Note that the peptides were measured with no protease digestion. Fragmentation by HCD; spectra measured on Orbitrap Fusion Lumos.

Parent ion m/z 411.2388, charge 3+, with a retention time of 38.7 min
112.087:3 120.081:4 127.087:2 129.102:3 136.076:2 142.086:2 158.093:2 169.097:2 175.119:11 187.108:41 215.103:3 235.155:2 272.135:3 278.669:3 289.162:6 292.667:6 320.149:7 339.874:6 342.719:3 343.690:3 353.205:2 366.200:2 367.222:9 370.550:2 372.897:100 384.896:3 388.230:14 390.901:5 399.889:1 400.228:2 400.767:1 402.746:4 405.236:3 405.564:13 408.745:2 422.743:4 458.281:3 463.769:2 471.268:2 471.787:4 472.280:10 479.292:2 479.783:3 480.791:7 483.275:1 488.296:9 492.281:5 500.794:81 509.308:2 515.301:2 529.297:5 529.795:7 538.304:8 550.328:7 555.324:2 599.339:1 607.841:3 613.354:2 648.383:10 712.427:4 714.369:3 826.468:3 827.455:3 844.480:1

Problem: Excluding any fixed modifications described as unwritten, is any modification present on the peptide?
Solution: Nope.

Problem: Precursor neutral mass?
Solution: 1230.695 Da, which is the difference m/z − 1.00728 multiplied by 3.

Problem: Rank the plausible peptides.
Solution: DVGRRFLVNR
Assignment confidence: 99%

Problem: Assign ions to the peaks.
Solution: 112.087 -> Imm-R-NH3 | 120.081 -> Imm-F | 158.093 -> y1-NH3 | 175.119 -> y1 | 187.108 -> a2 | 215.103 -> b2 | 272.135 -> y2-NH3 | 289.162 -> y2 | 292.667 -> b5²⁺ | 339.874 -> y8³⁺ | 366.200 -> b6²⁺ | 372.897 -> y9³⁺ | 388.230 -> y3 | 402.746 -> y6²⁺ | 405.236 -> parent-H2O³⁺ | 405.564 -> parent-NH3³⁺ | 422.743 -> b7²⁺ | 463.769 -> b8-NH3²⁺ | 472.280 -> b8²⁺ | 480.791 -> y7²⁺ | 500.794 -> y8-NH3²⁺ | 509.308 -> y8²⁺ | 529.297 -> b9²⁺ | 529.795 -> b9²⁺ 13C | 550.328 -> y9-NH3²⁺ | 648.383 -> y5 | 714.369 -> b6-NH3 | 826.468 -> b7-H2O | 827.455 -> b7-NH3 | 844.480 -> b7